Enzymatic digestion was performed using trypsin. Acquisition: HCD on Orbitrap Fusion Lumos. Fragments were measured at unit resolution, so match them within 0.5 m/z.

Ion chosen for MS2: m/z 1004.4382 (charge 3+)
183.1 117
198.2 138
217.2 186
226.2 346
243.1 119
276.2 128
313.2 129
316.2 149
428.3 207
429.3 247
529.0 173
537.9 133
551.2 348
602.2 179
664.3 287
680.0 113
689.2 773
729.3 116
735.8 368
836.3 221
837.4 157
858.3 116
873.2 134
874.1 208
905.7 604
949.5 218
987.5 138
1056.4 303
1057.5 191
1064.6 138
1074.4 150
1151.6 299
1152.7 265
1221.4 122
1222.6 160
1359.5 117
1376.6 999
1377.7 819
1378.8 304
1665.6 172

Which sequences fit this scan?
NQDAGDQEESFVSEVPQSDLTALC(+57.02)DEK (99%)

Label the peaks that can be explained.
y(4)+ 551.2
y(5)+ 664.3
y(7)+ 836.3
y(8)+ 949.5
y(9)+ 1064.6
y(10)+ 1151.6
y(12)+ 1376.6
y(12)++ 689.2
b(2)+ 243.1
b(4)+ 429.3
b(8)+ 858.3
b(10)+ 1074.4
b(10)++ 537.9
b(11)+ 1221.4
b(10)-H2O+ 1056.4
y(2)+ or y(4)++ 276.2
b(7)+ or y(13)-H2O++ 729.3
y(12)-NH3+ or b(25)-H2O++ 1359.5
b(10)-H2O+ iso1 1057.5
y(10)+ iso1 1152.7
y(12)+ iso1 1377.7

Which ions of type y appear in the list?
y4, y5, y7, y8, y9, y10 and y12.

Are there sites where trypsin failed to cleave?
Zero.

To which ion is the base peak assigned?
At m/z 1376.6: y(12)+, corresponding to the last 12 residues (PQSDLTALCDEK), charge 1+.